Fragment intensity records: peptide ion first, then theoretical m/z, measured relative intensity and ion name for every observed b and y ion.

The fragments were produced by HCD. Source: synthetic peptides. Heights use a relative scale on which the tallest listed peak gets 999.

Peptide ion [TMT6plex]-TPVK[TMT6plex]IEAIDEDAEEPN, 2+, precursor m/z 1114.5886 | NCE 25
133.061 20 y1
230.114 240 y2
331.218 60 b1
359.156 20 y3
527.339 10 b3
655.926 40 b8 2+
713.440 110 b9 2+
777.961 30 b10 2+
803.305 10 y7
835.474 210 b11 2+
870.993 80 b12 2+
884.597 10 b4
935.514 190 b13 2+
997.681 20 b5
1000.035 999 b14 2+
1048.562 50 b15 2+
1126.724 20 b6
1310.845 20 b8
1425.872 10 b9

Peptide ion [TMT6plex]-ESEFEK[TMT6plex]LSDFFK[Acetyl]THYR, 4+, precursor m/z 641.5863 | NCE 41
175.119 200 y1
238.124 80 y3 2+
338.182 160 y2
359.213 80 b1
373.701 60 y5 2+
446.245 50 b2
447.235 40 y6 2+
475.241 250 y3
575.287 290 b3
576.289 480 y4
604.832 460 b6 2+
661.374 120 b7 2+
704.890 30 b8 2+
722.356 130 b4
746.394 350 y5
762.403 999 b9 2+
835.938 100 b10 2+
851.398 70 b5
893.463 140 y6
909.472 40 b11 2+
1040.531 70 y7

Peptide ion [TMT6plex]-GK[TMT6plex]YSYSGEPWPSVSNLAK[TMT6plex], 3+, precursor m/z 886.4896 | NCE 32
287.192 10 b1
322.728 10 b2 2+
376.276 280 y1
404.260 10 b3 2+
447.313 460 y2
447.776 50 b4 2+
522.816 330 y8 2+
529.308 50 b5 2+
560.397 160 y3
572.824 90 b6 2+
601.335 110 b7 2+
615.856 40 y9 2+
644.450 30 b2
664.382 90 y10 2+
665.856 819 b8 2+
674.440 170 y4
714.382 749 b9 2+
761.472 500 y5
807.422 470 b10 2+
855.948 40 b11 2+
860.540 140 y6
894.545 30 b4
899.464 90 b12 2+
947.572 180 y7
948.998 40 b13 2+
992.514 30 b14 2+
1044.625 999 y8
1049.536 30 b15 2+
1057.608 50 b5
1106.078 20 b16 2+
1144.640 50 b6
1201.662 80 b7
1230.704 80 y9
1327.757 150 y10
1330.704 509 b8
1427.757 30 b9
1613.836 130 b10

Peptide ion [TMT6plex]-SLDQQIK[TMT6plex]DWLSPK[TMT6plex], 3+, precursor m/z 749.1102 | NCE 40
317.202 280 b1
376.276 300 y1
430.286 110 b2
473.328 999 y2
545.313 659 b3
560.361 470 y3
636.390 110 b7 2+
666.408 70 y7 2+
673.372 90 b4
673.445 110 y4
693.903 699 b8 2+
722.950 50 y8 2+
786.943 160 b9 2+
801.430 330 b5
843.485 160 b10 2+
851.009 110 y10 2+
859.524 270 y5
887.001 70 b11 2+
908.522 40 y11 2+
914.514 170 b6
965.064 30 y12 2+
974.551 140 y6
1271.772 20 b7
1331.809 30 y7
1386.799 70 b8
1572.879 20 b9

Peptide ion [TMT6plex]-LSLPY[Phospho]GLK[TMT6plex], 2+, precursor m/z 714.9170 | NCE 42
343.254 500 b1
376.276 490 y1
430.286 999 b2
443.735 110 y5 2+
489.360 100 y2
543.370 400 b3
546.381 230 y3
640.423 20 b4
789.411 60 y4
883.453 10 b5
886.464 460 y5
940.474 20 b6
999.548 60 y6
1053.558 20 b7
1086.580 50 y7

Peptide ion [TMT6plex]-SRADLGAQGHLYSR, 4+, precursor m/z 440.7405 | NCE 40
175.119 739 y1
237.155 120 b2 2+
262.151 210 y2
269.653 10 y4 2+
272.674 20 b3 2+
317.202 50 b1
330.187 919 b4 2+
338.182 110 y5 2+
366.693 20 y6 2+
386.729 110 b5 2+
415.240 579 b6 2+
425.214 849 y3
450.759 420 b7 2+
473.303 20 b2
494.752 20 y9 2+
514.788 649 b8 2+
538.298 999 y4
543.299 529 b9 2+
611.828 10 b10 2+
659.367 100 b4
675.357 150 y5
732.379 170 y6
772.451 20 b5
829.473 160 b6
860.437 40 y7
900.510 190 b7
931.474 40 y8
988.496 20 y9
1028.569 30 b8
1085.590 60 b9